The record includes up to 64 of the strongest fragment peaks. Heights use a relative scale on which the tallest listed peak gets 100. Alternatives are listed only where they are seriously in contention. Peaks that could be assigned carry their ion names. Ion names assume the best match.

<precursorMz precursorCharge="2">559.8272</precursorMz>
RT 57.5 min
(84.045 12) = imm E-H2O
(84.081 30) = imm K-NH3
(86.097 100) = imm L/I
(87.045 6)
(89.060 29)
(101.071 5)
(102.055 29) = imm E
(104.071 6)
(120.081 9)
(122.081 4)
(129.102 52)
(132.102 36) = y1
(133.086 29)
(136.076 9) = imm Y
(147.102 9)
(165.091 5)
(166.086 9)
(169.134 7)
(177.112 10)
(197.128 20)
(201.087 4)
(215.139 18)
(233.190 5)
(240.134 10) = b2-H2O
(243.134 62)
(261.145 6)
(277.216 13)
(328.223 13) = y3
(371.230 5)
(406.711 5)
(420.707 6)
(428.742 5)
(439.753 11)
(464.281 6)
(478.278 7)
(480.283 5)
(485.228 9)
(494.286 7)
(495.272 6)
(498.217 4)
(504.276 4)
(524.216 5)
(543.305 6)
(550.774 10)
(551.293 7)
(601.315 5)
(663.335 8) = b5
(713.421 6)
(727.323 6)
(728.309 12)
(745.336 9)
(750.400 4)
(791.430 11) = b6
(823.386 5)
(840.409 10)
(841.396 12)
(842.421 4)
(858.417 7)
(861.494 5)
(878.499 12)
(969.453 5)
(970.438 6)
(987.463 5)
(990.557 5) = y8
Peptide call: KEEYLKPVL (95%)
Modified residues: none | Molecular formula: C53H87N11O15 | Theoretical neutral mass: 1117.6383 Da | Mass error: +1.4 ppm | Intensity explained: 33% | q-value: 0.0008 | Protein: Protein arginine N-methyltransferase 3 (PRMT3, O60678) | Protein positions: 117-125 | Precursor neutral mass: 1117.640 Da | Order taken from the database: E2-L5, P7-V8

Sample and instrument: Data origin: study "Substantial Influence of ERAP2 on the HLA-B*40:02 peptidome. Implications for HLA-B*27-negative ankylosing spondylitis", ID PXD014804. This sample is of Homo sapiens origin. Sample conditions: strain: HMy2.C1R transfected with HLA-B*40:02; material: B lymphoblastoid cells; extract: HLA class I-bound peptides (W6/32 immunoaffinity, acid elution). The workflow contained no protease digestion step. Instrument: Q Exactive, HCD.